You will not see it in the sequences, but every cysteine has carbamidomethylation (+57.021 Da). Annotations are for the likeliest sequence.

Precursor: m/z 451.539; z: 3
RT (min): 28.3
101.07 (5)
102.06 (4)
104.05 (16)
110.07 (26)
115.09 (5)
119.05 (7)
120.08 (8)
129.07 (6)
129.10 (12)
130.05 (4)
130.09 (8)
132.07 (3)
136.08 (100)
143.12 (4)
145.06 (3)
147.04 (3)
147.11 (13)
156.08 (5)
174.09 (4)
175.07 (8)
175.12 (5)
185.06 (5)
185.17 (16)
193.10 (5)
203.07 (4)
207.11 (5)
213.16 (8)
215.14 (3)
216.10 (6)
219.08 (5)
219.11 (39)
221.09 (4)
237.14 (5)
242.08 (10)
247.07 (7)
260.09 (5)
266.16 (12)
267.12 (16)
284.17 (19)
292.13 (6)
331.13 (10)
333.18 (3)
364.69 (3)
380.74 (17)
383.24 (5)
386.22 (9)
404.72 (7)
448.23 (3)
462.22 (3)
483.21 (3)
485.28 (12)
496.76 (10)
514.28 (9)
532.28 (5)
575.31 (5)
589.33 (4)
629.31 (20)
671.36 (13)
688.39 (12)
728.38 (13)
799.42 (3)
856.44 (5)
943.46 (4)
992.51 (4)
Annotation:
147.11,y1 +K
284.17,y2 +H
383.24,y3 +V
514.28,y4 +M
629.31,y5 +D
728.38,y6 +V
364.69,y6 2+
799.42,y7 +A
856.44,y8 +G
943.46,y9 +S
129.10,y1-H2O
130.09,y1-NH3
266.16,y2-H2O
267.12,a2
145.06,int. SG
175.07,int. DS-CO
185.06,int. DS-H2O
203.07,int. DS
216.10,int. SGA
219.08,int. MD-CO
237.14,int. VH
242.08,int. DSG-H2O
247.07,int. MD
260.09,int. DSG
331.13,int. DSGA
104.05,Imm-M
110.07,Imm-H
136.08,Imm-Y
Peptide call: YMDSGAVDMVHK
Confidence in the match: confident
Molecular formula: C57H89N15O19S2
Calculated monoisotopic mass: 1351.5901 Da
Intensity explained: 57%
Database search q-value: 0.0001
Precursor neutral mass: 1351.595 Da
Another precursor seems to contribute: AGYAPSHWVGPGR [z=3] - b2 129.07, y1 175.12, b3 292.13, y4 386.22, y5 485.28, y6 671.36, y9 992.51

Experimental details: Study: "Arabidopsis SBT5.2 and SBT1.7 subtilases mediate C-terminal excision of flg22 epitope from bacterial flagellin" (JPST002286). The sample: organism: Arabidopsis thaliana; strain: Columbia; material: submerged culture medium; genotype: wild type; medium: B5 liquid medium with 1% sucrose; extract: Lys-C/trypsin digest. Proteins were digested with trypsin. Fragment spectra were generated by HCD and measured on Q Exactive.